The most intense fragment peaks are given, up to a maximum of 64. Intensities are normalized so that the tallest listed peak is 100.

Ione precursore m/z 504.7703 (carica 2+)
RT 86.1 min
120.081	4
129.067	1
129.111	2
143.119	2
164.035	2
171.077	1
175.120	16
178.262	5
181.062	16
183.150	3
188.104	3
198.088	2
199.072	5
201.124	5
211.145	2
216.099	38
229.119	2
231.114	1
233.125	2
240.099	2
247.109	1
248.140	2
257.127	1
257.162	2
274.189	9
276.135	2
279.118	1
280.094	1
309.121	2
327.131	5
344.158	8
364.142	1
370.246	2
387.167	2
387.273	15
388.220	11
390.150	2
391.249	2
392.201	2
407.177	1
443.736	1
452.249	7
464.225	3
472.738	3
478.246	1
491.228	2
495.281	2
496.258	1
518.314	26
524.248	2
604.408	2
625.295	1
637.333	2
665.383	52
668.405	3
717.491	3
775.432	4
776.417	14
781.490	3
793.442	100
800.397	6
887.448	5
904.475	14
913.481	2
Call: SQQFMLVR (firm)
PTMs: none
Chemical formula: C44H73N13O12S
Calculated mass: 1007.5222 Da
Backbone bonds with an ion: 6 of 7
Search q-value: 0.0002
Protein match: Amino acid ABC transporter, substrate-binding protein (RHE_CH03963, Q2K378)
Location: 119-126
Organism: Rhizobium etli
Observed mass: 1007.526 Da
Annotated peaks:
ion	m/z
F immonium	120.081
y1	175.120
a2	188.104
b2-18	198.088
b2-17	199.072
b2	216.099
internal QF-28	248.140
internal QQ	257.127
y2-17	257.162
y2	274.189
internal QF	276.135
internal FM	279.118
b3-17	327.131
b3	344.158
y3-17	370.246
y3	387.273
internal FML	392.201
internal QFM	407.177
b4	491.228
p-17^2	496.258
y4	518.314
y5	665.383
y6-17	776.417
y6	793.442
y7-17	904.475

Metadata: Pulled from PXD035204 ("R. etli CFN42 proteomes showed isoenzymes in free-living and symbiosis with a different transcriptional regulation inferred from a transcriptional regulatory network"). The biological source of the sample is Rhizobium etli CFN 42. Sample conditions: strain: CFN42; material: bacteroids from root nodules; setting: symbiosis with Phaseolus vulgaris; time: 18 days post-inoculation. The proteins were cleaved with trypsin. How were the spectra acquired? On LTQ, using HCD.